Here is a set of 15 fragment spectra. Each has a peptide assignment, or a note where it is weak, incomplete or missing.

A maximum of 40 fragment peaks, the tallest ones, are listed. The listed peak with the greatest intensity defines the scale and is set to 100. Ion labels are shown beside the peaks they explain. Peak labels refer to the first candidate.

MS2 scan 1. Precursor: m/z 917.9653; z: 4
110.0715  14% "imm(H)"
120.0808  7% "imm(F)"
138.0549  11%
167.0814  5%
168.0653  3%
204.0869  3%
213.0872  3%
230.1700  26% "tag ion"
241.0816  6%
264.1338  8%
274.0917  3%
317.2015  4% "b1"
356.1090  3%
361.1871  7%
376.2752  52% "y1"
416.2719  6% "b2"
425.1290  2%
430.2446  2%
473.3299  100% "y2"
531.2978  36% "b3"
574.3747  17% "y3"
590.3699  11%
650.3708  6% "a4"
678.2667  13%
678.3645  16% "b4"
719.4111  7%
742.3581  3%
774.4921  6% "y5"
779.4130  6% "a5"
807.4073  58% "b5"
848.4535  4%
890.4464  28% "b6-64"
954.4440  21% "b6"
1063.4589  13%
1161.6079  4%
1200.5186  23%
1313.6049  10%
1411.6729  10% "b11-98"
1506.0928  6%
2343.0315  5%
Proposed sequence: (tmt)-SVDFEM(ox)PPPS(ph)PPLNLHELSGPAEGASLTPK(tmt) (0.75); (tmt)-SVDFEM(ox)PPPSPPLNLHELS(ph)GPAEGASLTPK(tmt) (0.10)
Positional isomers that this scan does not fully resolve.
From protein: SRC kinase signaling inhibitor 1 (SRCIN1, Q9C0H9)
Species: Homo sapiens
Precursor neutral mass: 3667.832 Da

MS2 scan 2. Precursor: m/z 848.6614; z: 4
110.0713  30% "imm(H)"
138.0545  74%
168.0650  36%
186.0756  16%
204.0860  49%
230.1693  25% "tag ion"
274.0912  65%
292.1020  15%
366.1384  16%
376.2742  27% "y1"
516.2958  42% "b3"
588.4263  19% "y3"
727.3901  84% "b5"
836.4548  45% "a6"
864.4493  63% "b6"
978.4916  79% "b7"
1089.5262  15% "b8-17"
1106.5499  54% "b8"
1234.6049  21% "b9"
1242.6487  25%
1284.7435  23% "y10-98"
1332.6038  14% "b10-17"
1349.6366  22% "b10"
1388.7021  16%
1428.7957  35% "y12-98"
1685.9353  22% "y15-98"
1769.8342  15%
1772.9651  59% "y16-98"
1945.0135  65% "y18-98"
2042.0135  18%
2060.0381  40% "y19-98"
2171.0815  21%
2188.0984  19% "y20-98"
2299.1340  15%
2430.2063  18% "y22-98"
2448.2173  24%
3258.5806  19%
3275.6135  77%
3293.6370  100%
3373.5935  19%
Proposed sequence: (tmt)-GQTPNHNQQDGDSGSLGSPSASRES(ph)LVK(tmt) (0.25); (tmt)-GQTPNHNQQDGDSGSLGSPS(ph)ASRESLVK(tmt) (0.25); (tmt)-GQTPNHNQQDGDSGSLGSPSAS(ph)RESLVK(tmt) (0.20); (tmt)-GQTPNHNQQDGDSGSLGS(ph)PSASRESLVK(tmt) (0.15)
Positional isomers that this scan does not fully resolve.
From protein: Sphingomyelin phosphodiesterase 3 (SMPD3, Q9NY59)
Species: Homo sapiens
Precursor neutral mass: 3390.616 Da

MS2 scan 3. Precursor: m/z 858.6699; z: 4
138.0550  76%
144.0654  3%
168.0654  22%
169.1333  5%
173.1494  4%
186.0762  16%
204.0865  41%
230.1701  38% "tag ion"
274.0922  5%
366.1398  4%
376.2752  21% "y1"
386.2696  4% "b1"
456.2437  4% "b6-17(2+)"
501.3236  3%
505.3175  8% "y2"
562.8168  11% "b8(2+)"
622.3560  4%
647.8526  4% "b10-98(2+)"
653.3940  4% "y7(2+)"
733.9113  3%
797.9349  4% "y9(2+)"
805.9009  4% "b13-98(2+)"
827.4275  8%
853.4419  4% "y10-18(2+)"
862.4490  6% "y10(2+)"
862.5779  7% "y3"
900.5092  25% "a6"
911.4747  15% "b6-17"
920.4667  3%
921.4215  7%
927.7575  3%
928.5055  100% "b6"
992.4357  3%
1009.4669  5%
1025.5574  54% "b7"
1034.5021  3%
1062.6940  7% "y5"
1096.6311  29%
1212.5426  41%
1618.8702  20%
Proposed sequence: (tmt)-RPTETNPVTS(ph)NSDEEC(cam)NETVK(tmt)EK(tmt) (0.55); (tmt)-RPTETNPVT(ph)SNSDEEC(cam)NETVK(tmt)EK(tmt) (0.35); (tmt)-RPTETNPVTSNS(ph)DEEC(cam)NETVK(tmt)EK(tmt) (0.05)
Positional isomers that this scan does not fully resolve.
From protein: Transcriptional regulator ATRX (ATRX, P46100)
Species: Homo sapiens
Precursor neutral mass: 3430.650 Da

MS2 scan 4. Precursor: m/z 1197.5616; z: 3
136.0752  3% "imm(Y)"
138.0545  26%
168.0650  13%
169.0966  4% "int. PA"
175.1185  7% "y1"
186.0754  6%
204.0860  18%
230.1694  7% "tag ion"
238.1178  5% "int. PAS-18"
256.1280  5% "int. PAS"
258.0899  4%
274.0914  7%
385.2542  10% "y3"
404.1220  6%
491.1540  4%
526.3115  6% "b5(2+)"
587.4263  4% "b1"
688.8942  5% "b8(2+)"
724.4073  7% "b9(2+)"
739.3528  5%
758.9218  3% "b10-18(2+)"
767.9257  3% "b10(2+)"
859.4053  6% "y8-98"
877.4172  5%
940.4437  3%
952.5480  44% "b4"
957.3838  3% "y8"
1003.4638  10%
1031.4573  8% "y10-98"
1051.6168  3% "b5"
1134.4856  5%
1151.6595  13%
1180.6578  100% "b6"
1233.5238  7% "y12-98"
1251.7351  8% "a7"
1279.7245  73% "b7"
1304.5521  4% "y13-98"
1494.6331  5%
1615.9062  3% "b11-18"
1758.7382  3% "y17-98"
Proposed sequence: (tmt)-K(tmt)YSDVEVPASVTGYSFASDGDSGTC(cam)S(ph)PLR (0.70); (tmt)-K(tmt)YSDVEVPASVTGYSFASDGDS(ph)GTC(cam)SPLR (0.15); (tmt)-K(tmt)YSDVEVPASVTGYSFASDGDSGT(ph)C(cam)SPLR (0.10)
Positional isomers that this scan does not fully resolve.
From protein: Alpha-adducin (ADD1, P35611)
Species: Homo sapiens
Precursor neutral mass: 3589.663 Da

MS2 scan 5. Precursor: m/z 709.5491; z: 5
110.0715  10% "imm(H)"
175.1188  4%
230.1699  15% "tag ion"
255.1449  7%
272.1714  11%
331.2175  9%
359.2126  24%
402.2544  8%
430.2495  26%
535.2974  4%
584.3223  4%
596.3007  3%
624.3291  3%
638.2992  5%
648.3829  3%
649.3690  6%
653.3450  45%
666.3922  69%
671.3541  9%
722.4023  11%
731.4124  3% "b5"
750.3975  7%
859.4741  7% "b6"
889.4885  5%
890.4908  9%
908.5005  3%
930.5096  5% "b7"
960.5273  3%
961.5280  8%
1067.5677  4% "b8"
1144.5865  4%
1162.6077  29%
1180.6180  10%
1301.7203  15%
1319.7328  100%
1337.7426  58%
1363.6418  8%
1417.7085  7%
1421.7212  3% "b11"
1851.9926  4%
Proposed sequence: (tmt)-LTASEQAHPQEPAESAHEPRLSAEY(ph)EK(tmt) (0.40); (tmt)-LTASEQAHPQEPAESAHEPRLS(ph)AEYEK(tmt) (0.10); (tmt)-LTASEQAHPQEPAES(ph)AHEPRLSAEYEK(tmt) (0.10)
Positional isomers that this scan does not fully resolve.
Precursor neutral mass: 3542.709 Da

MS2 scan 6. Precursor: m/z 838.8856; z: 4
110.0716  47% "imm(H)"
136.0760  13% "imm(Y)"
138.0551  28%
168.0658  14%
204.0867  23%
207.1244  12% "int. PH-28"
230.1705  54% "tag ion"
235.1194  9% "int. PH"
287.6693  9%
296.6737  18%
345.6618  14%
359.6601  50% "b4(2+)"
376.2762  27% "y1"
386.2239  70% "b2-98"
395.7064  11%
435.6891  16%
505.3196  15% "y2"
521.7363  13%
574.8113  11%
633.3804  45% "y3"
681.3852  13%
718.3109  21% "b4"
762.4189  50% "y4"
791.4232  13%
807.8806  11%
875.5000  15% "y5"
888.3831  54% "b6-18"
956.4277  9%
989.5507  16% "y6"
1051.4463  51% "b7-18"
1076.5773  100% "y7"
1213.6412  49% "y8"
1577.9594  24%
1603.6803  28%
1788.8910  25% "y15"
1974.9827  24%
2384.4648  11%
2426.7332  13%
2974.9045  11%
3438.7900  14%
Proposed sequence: (tmt)-SS(ph)PHSTYYM(ox)GQSSSGGSIHSNLEQEK(tmt) (0.65); (tmt)-S(ph)SPHSTYYM(ox)GQSSSGGSIHSNLEQEK(tmt) (0.20)
Positional isomers that this scan does not fully resolve.
From protein: Kinase D-interacting substrate of 220 kDa (KIDINS220, Q9ULH0)
Species: Homo sapiens
Precursor neutral mass: 3351.513 Da

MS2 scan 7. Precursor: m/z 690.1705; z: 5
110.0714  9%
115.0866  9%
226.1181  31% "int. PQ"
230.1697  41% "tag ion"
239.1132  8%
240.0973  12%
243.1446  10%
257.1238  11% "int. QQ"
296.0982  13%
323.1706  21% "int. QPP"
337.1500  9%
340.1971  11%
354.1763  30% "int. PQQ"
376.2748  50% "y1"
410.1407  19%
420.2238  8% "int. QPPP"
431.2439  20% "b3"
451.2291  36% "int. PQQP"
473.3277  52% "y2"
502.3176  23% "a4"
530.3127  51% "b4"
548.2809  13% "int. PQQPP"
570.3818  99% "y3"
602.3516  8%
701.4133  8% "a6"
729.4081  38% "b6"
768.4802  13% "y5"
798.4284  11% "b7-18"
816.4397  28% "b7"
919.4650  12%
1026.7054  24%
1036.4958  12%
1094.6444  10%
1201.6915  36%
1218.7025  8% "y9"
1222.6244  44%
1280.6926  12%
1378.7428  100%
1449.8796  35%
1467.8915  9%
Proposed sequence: (tmt)-GSGVAQSPQQPPPQQQQQQPPQQPTPPK(tmt) (0.90)
Precursor error: +1.5 ppm
Bonds covered: 9 of 27
From protein: Phosphofurin acidic cluster sorting protein 1 (PACS1, Q6VY07)
Species: Homo sapiens
Precursor neutral mass: 3445.816 Da

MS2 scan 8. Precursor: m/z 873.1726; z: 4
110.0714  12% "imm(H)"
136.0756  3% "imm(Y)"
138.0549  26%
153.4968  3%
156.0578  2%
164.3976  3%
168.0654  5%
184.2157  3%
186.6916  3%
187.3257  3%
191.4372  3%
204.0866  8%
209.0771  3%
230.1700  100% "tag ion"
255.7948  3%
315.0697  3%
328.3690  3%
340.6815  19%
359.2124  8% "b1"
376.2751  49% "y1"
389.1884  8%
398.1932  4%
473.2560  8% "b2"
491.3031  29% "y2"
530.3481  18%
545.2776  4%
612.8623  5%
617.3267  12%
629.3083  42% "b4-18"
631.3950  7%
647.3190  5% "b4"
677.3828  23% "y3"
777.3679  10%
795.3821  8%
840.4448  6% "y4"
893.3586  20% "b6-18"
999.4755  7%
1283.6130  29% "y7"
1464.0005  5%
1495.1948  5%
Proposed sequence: (tmt)-ENSSPS(ph)VTSANLDHTK(tmt)PC(cam)WYWDK(tmt) (0.25); (tmt)-ENSS(ph)PSVTSANLDHTK(tmt)PC(cam)WYWDK(tmt) (0.20); (tmt)-ENSSPSVTS(ph)ANLDHTK(tmt)PC(cam)WYWDK(tmt) (0.15); (tmt)-ENSSPSVT(ph)SANLDHTK(tmt)PC(cam)WYWDK(tmt) (0.10)
Positional isomers that this scan does not fully resolve.
Precursor neutral mass: 3488.661 Da

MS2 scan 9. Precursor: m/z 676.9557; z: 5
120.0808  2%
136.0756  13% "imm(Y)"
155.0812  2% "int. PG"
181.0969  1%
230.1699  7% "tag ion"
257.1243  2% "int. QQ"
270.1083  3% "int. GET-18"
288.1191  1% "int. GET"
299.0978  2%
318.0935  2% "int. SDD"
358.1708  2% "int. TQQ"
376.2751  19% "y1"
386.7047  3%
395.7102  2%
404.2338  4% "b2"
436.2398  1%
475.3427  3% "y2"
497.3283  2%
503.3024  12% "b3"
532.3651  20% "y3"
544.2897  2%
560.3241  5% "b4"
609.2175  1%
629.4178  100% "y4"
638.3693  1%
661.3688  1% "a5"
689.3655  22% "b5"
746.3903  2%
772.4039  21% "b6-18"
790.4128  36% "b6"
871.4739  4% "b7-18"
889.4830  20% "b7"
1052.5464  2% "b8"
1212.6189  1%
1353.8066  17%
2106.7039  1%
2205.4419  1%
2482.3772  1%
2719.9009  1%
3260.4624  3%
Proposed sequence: (tmt)-SSVGETVYGGSDELSDDITQQQLLPGVK(tmt) (0.90)
Precursor error: +0.6 ppm
Bonds covered: 11 of 27
From protein: Transcription elongation factor SPT5 (SUPT5H, O00267)
Species: Homo sapiens
Precursor neutral mass: 3379.742 Da

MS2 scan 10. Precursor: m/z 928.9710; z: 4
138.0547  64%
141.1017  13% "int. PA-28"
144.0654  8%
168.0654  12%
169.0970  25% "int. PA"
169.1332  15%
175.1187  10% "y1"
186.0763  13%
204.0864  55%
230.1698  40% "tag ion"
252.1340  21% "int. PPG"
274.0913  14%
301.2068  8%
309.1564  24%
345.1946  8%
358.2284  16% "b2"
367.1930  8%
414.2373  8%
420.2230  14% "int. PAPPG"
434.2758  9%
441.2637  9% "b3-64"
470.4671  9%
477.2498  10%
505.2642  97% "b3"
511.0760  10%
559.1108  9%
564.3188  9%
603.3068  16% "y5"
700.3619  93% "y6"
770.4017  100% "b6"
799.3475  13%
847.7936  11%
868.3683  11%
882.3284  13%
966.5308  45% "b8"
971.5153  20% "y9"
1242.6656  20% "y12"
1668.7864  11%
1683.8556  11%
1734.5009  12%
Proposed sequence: (tmt)-GAM(ox)PPAPVPAGTPAPPGPATMM(ox)PDGTLGLTPPTTER (0.45); (tmt)-GAM(ox)PPAPVPAGTPAPPGPATM(ox)MPDGTLGLTPPTTER (0.40)
Positional isomers that this scan does not fully resolve.
From protein: Non-POU domain-containing octamer-binding protein (NONO, Q15233)
Species: Homo sapiens
Precursor neutral mass: 3711.855 Da

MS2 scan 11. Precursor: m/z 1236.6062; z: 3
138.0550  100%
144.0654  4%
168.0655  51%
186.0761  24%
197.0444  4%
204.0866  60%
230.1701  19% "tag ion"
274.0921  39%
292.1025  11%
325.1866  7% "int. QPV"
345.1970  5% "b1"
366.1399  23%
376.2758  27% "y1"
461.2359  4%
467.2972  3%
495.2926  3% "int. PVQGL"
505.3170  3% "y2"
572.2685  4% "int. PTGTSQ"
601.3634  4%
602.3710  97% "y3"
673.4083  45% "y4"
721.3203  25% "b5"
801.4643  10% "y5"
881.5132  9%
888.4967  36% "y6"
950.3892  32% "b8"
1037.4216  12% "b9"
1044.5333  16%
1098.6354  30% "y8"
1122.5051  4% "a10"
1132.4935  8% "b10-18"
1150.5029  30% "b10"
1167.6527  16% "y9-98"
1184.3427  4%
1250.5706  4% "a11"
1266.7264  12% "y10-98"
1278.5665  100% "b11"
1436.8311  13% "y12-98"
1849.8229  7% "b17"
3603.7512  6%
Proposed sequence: (tmt)-DSSSDGGDSLQPTGTSQPVQGLVS(ph)PLSQAPEK(tmt) (0.99)
Precursor error: -0.3 ppm
Bonds covered: 14 of 31
From protein: Zinc finger protein 536 (ZNF536, O15090)
Species: Homo sapiens
Precursor neutral mass: 3706.797 Da

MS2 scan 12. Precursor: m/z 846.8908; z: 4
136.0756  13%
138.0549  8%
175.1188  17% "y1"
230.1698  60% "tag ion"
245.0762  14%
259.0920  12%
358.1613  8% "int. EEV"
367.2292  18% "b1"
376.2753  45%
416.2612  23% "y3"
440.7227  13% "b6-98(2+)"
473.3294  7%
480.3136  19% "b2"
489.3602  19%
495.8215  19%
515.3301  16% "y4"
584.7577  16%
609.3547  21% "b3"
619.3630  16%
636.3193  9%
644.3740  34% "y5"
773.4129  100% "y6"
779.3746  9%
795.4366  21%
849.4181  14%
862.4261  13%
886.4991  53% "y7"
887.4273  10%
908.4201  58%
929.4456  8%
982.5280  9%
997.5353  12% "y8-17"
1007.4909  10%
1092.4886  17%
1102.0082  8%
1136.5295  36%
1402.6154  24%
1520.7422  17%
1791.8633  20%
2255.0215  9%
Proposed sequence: (tmt)-HLES(ph)SDEDEK(tmt)MDEESAQIEEVLQR (0.50); (tmt)-HLESS(ph)DEDEK(tmt)MDEESAQIEEVLQR (0.40)
Positional isomers that this scan does not fully resolve.
From protein: Utrophin (UTRN, P46939)
Species: Homo sapiens
Precursor neutral mass: 3383.534 Da

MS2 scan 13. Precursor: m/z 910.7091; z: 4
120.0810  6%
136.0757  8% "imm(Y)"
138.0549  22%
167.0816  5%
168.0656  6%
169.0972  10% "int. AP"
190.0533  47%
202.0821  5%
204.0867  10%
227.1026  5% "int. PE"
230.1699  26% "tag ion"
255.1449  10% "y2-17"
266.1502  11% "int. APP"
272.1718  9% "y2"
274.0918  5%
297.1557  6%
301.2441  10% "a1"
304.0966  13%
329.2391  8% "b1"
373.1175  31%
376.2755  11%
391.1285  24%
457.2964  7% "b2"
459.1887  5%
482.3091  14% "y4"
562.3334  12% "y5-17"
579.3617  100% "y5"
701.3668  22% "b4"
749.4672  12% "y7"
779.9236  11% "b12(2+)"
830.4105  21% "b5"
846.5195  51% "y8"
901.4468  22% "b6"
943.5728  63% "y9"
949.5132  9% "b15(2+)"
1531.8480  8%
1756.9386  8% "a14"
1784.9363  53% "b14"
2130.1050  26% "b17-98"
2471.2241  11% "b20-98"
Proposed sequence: (tmt)-VQEDEAPPRPPLPELYS(ph)PEDQPPAVPPLPR (0.95)
Precursor error: -4.2 ppm
Bonds covered: 14 of 29
Precursor neutral mass: 3638.807 Da

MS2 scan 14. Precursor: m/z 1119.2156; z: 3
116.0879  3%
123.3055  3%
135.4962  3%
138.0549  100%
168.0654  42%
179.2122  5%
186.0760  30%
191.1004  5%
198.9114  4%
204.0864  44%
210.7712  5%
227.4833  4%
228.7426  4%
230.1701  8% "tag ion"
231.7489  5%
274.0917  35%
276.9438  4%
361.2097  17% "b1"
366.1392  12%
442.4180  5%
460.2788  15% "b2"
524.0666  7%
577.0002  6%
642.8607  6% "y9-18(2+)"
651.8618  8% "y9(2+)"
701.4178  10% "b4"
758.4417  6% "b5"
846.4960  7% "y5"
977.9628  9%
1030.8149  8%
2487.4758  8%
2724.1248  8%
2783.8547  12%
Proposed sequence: (tmt)-MVIQGPSS(ph)PQGEAM(ox)VTDVLEDQK(tmt)EGR (0.40); (tmt)-MVIQGPS(ph)SPQGEAM(ox)VTDVLEDQK(tmt)EGR (0.15); (tmt)-MVIQGPSSPQGEAM(ox)VT(ph)DVLEDQK(tmt)EGR (0.05)
Positional isomers that this scan does not fully resolve.
Precursor neutral mass: 3354.625 Da

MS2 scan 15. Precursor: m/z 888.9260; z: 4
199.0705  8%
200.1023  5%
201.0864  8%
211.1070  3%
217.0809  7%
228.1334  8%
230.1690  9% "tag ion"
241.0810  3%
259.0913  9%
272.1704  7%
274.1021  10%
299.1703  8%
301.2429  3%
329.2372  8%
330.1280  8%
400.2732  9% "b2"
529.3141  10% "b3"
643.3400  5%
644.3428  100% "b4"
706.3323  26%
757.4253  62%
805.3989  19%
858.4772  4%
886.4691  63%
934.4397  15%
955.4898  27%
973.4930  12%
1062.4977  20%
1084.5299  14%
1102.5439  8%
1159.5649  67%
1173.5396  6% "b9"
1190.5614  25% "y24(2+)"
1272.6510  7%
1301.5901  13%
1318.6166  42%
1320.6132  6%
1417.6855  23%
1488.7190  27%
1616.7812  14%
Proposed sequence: (tmt)-GLEDEEDGVPGGNGTGPGIYSYRAWTSGAGPTR (0.60)
Precursor neutral mass: 3551.675 Da

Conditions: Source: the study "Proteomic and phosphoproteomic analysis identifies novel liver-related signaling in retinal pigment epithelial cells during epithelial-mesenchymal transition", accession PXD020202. Organism of origin: Homo sapiens. The sample was digested using trypsin. Tandem mass spectra were obtained on Q Exactive. Where isotope peaks gave a fragment's charge, it was converted to its singly charged m/z.